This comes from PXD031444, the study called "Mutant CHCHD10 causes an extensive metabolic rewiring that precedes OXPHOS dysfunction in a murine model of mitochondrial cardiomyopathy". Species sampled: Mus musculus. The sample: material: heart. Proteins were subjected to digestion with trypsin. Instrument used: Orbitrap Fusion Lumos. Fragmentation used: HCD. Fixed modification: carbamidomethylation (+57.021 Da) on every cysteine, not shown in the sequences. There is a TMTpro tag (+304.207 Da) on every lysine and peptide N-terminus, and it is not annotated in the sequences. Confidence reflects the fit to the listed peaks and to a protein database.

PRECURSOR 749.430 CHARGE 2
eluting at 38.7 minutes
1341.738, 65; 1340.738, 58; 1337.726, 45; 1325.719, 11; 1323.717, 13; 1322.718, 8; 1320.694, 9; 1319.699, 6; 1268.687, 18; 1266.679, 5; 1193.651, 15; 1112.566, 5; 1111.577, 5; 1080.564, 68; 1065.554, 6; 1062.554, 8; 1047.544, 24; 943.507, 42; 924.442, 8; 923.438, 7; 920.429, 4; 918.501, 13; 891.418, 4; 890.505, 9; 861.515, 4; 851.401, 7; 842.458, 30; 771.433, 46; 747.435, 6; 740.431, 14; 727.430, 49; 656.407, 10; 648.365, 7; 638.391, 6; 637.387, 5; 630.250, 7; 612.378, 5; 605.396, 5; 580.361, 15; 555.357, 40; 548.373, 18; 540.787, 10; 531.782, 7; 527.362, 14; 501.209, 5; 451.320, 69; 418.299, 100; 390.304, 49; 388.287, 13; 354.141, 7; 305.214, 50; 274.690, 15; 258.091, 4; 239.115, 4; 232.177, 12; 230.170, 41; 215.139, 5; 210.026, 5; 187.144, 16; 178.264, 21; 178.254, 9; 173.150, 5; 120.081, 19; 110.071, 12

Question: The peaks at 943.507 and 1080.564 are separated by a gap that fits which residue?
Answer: A gap of 137.057 fits histidine (H), residue mass 137.059.

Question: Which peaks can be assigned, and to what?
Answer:
y(1) +K	451.32
y(2) +E	580.36
y(3) +F	727.43
y(4) +D	842.46
y(5) +T	943.51
y(6) +H	1080.56
y(6)^2	540.79
b(1) +I	418.30
b(2) +H	555.36
b(3) +T	656.41
b(4) +D	771.43
b(5) +F	918.50
b(6) +E	1047.54
y(6)-H2O	1062.55
y(6)-H2O^2	531.78
b(3)-H2O	638.39
a(1)	390.30
a(2)	527.36
a(5)	890.51
precursor-H2O^2	740.43
internal HT	239.12
internal HTD	354.14
internal HTDF	501.21
immonium H	110.07
immonium F	120.08
intact tag	305.21

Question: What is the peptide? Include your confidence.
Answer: IHTDFEK, 0.99

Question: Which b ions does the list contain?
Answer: b1, b2, b3, b4, b5 and b6.